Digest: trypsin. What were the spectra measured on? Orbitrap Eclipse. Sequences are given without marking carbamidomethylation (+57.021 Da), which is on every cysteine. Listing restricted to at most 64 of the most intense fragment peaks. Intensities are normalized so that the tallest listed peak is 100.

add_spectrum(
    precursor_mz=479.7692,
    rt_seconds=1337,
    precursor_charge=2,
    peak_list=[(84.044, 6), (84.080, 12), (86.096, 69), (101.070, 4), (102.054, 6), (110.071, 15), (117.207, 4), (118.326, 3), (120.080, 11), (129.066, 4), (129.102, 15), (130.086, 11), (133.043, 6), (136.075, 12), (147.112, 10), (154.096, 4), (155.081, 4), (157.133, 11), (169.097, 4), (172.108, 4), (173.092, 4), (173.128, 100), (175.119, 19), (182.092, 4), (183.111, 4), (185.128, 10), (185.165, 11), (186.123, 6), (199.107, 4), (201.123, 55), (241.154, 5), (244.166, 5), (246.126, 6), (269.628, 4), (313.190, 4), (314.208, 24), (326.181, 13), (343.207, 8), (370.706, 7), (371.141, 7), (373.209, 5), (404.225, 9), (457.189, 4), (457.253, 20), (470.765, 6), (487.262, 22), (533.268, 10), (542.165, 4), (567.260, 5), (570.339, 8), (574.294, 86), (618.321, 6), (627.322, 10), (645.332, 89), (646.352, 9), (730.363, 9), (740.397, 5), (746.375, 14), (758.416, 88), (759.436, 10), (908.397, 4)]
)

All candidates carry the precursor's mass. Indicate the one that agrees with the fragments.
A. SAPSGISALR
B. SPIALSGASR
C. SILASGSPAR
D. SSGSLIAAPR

Answer: C
In terms of matched b and y ions, the counts are 1 for A, 1 for B, 8 for C and 2 for D.

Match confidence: 99%
Peaks accounted for: [(86.096, "imm(L/I)"), (157.133, "internal-LA-28"), (169.097, "internal-PA"), (173.128, "a2"), (175.119, "y1"), (183.111, "b2-18"), (185.128, "internal-LA"), (201.123, "b2"), (314.208, "b3"), (326.181, "y3-17"), (343.207, "y3"), (370.706, "y8-18^2"), (470.765, "precursor-18^2"), (487.262, "y5"), (574.294, "y6"), (627.322, "y7-18"), (645.332, "y7"), (758.416, "y8")]